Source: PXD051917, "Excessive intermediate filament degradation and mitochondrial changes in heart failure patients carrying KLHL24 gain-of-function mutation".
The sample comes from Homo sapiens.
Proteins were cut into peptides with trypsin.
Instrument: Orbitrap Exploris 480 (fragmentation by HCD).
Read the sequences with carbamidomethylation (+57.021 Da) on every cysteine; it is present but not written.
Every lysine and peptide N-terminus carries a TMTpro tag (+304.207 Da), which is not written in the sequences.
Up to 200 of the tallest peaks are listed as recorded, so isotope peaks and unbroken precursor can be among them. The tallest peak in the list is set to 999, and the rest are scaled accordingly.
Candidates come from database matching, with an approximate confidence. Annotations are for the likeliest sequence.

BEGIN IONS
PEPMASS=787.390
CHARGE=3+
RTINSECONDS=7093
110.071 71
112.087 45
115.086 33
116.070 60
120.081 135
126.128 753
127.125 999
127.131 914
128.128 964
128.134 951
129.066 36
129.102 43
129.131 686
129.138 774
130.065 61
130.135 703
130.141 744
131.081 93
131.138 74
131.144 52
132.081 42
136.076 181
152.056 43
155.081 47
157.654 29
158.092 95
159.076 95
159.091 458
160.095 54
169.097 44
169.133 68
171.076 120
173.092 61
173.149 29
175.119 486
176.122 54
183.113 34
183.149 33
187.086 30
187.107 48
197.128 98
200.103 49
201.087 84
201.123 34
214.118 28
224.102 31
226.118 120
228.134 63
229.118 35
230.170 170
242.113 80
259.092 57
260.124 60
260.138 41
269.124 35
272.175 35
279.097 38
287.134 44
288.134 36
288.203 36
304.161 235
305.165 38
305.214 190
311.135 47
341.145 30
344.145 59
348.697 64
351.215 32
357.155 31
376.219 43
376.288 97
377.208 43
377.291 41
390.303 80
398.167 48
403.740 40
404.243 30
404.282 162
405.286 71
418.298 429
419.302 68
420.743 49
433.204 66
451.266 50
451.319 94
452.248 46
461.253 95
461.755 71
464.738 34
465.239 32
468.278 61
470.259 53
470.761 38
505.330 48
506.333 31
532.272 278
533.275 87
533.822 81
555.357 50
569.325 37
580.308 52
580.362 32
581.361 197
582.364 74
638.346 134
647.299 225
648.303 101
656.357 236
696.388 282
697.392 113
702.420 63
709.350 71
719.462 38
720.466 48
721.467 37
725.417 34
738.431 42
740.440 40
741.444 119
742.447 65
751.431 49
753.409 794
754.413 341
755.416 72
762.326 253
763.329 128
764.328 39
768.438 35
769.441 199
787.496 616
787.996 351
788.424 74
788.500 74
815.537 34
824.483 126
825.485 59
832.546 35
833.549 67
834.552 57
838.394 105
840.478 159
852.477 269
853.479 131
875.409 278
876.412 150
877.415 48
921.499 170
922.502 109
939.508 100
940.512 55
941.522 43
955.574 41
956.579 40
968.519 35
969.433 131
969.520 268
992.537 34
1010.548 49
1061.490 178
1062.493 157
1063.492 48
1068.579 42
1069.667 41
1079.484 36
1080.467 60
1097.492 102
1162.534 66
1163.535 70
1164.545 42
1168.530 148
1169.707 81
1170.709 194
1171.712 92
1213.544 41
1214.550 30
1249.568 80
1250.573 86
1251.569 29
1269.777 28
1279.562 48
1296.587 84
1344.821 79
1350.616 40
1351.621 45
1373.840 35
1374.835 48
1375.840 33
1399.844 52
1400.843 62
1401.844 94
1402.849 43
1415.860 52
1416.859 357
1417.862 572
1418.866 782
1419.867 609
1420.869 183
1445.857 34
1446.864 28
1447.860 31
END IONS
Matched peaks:
* 112.09 = imm R-NH3
* 126.13 = tag reporter
* 127.13 = tag reporter
* 127.13 = tag reporter
* 128.13 = tag reporter
* 128.13 = tag reporter
* 129.13 = tag reporter
* 129.14 = tag reporter
* 130.14 = tag reporter
* 130.14 = tag reporter
* 131.14 = tag reporter
* 131.14 = tag reporter
* 136.08 = imm Y
* 158.09 = y1-NH3
* 159.09 = imm W
* 160.10 = imm W 13C
* 175.12 = y1
* 176.12 = y1 13C
* 242.11 = int. SAT-H2O
* 260.12 = int. SAT
* 287.13 = y2-NH3
* 304.16 = y2
* 305.17 = y2 13C
* 305.21 = tag ion
* 344.15 = int. LDD
* 390.30 = a1
* 418.30 = b1
* 419.30 = b1 13C
* 433.20 = y3
* 532.27 = y4
* 533.28 = y4 13C
* 581.36 = b2
* 582.36 = b2 13C
* 647.30 = y5
* 648.30 = y5 13C
* 696.39 = b3
* 697.39 = b3 13C
* 725.42 = a4
* 753.41 = b4
* 754.41 = b4 13C
* 755.42 = b4 13C2
* 762.33 = y6
* 763.33 = y6 13C
* 764.33 = y6 13C2
* 824.48 = a5
* 825.49 = a5 13C
* 852.48 = b5
* 853.48 = b5 13C
* 875.41 = y7
* 876.41 = y7 13C
* 877.42 = y7 13C2
* 921.50 = b6-H2O
* 922.50 = b6-H2O 13C
* 939.51 = b6
* 940.51 = b6 13C
* 941.52 = b6 13C2
* 992.54 = b7-H2O
* 1010.55 = b7
* 1061.49 = y8
* 1062.49 = y8 13C
* 1063.49 = y8 13C2
* 1162.53 = y9
* 1163.54 = y9 13C
* 1164.55 = y9 13C2
* 1249.57 = y10
* 1250.57 = y10 13C
* 1251.57 = y10 13C2
* 1350.62 = y11
* 1351.62 = y11 13C
Putative peptide: LYDGVSATSTWLDDVEER
Posterior probability: 99%
Alternative assignments: none in contention
PTMs: only the fixed ones; Chemical formula: C97[13C]7H159N23[15N]2O37; Intensity explained: 58%; Bond coverage: 17 of 17; Neutral mass: 2359.148 Da; Residues the ladder does not order: none